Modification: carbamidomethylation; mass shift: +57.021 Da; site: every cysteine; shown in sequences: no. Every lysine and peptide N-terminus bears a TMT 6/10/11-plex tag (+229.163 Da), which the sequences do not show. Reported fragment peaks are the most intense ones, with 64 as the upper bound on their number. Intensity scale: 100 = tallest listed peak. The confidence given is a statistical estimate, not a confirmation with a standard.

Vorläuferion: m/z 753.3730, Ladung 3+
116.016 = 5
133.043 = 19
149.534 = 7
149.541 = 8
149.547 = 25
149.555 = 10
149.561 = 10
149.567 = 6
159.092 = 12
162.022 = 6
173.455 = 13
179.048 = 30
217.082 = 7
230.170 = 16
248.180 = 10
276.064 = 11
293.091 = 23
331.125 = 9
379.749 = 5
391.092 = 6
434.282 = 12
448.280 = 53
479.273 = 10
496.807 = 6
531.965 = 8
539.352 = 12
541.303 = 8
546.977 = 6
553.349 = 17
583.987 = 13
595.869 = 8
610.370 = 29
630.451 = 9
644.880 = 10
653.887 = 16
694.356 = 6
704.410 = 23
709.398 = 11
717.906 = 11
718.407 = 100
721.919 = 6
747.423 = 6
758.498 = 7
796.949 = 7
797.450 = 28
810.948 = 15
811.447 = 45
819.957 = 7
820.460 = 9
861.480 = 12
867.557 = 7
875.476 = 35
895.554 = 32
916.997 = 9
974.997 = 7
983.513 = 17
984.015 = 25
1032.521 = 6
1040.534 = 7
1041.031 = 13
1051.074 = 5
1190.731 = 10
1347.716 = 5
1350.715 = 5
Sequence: GNKHPINSEWQTDNC - near certain
Error: +0.9 ppm
Share of listed intensity explained: 62%
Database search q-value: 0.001
Measured neutral mass: 2257.097 Da
Termini: one end was not made by the enzyme
Residues whose order the peaks leave open: G1-K3, T12-D13
Identified fragments: y1 = 179.048; y2 = 293.091; b3 = 758.498; b3++ = 379.749; b4 = 895.554; b4++ = 448.280; b5++ = 496.807; b6++ = 553.349; b7++ = 610.370; b8++ = 653.887; b9++ = 718.407; b10++ = 811.447; b11++ = 875.476; b13++ = 983.513; b14++ = 1040.534; y2-NH3 = 276.064; y3-NH3 = 391.092; b8-H2O++ = 644.880; b9-H2O++ = 709.398; b12-H2O++ = 916.997; b13-NH3++ = 974.997; a4 = 867.557; int SE = 217.082; int NSE = 331.125; imm(C(cam)) = 133.043; imm(W) = 159.092; tag ion = 230.170; b13++ isotope = 984.015; b14++ isotope = 1041.031

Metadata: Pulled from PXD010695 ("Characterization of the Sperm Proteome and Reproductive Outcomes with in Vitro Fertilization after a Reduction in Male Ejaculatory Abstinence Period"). organism=Homo sapiens. Experimental condition: material: sperm from semen; clinical group: normal. Proteolytic enzyme: trypsin. Fragment spectra were generated by HCD and measured on Orbitrap Fusion.